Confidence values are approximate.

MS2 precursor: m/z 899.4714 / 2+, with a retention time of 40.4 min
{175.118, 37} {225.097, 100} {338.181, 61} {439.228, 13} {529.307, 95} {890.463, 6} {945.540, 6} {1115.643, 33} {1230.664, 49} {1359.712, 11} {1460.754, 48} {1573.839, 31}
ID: SHLTEN[Deamidated]GLTTTIPVTGR
Match confidence: confident
Modified residues: deamidation on N6
Molecular formula: C76H128N22O28
Calculated mass: 1796.9268 Da
Explained intensity: 100%
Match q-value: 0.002
Precursor neutral mass: 1796.928 Da
Residues whose order the peaks leave open: S1-H2, G7-L8, T9-I12, P13-G16
Annotation: y1 at 175.118, b2 at 225.097, b3 at 338.181, b4 at 439.228, y5 at 529.307, precursor-H2O(2+) at 890.463, y9 at 945.540, y11 at 1115.643, y12 at 1230.664, y13 at 1359.712, y14 at 1460.754, y15 at 1573.839

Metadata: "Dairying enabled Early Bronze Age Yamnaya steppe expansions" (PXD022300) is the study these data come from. Ancient dental calculus from individuals of the western Eurasian steppe, from the Eneolithic to the Late Bronze Age, was analysed by shotgun palaeoproteomics. The aim was to detect dietary milk proteins and their animal source, and to test whether dairying began at the start of the Early Bronze Age. Each run is one individual's calculus extract. Sample conditions: organism: Homo sapiens; material: dental calculus (ancient). Proteins were digested with trypsin. Tandem mass spectra were obtained on Q Exactive HF.